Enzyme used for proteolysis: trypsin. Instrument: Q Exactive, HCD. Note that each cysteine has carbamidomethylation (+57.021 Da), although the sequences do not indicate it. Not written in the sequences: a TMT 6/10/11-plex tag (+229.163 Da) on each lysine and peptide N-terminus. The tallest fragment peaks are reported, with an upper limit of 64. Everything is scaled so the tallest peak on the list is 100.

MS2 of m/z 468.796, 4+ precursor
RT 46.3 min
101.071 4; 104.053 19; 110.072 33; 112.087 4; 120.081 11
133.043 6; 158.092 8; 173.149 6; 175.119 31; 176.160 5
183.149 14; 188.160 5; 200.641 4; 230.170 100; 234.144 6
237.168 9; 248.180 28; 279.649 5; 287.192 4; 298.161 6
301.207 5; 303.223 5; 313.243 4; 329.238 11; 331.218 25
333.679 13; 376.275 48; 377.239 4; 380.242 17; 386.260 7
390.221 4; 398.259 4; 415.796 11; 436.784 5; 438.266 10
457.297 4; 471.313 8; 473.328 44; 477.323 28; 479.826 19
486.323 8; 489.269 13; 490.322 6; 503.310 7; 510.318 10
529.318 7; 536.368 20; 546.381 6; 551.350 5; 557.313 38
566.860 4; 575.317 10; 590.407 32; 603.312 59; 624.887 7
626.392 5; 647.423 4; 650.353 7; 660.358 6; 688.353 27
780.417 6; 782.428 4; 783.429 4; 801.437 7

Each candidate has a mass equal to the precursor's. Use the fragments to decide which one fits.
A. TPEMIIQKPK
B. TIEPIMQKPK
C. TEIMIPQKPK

A: TPEMIIQKPK. Matching b and y ions: 10 for A, 6 for B and 6 for C.

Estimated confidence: 0.99
Fragment ions:
101.071,Imm-Q
104.053,Imm-M
230.170,tag ion
237.168,y2++
303.223,a1+
331.218,b1+
376.275,y1+
415.796,y3++
471.313,y4-NH3++
473.328,y2+
479.826,y4++
529.318,a3+
536.368,y5++
557.313,b3+
660.358,a4+
688.353,b4+
783.429,b5-H2O+
801.437,b5+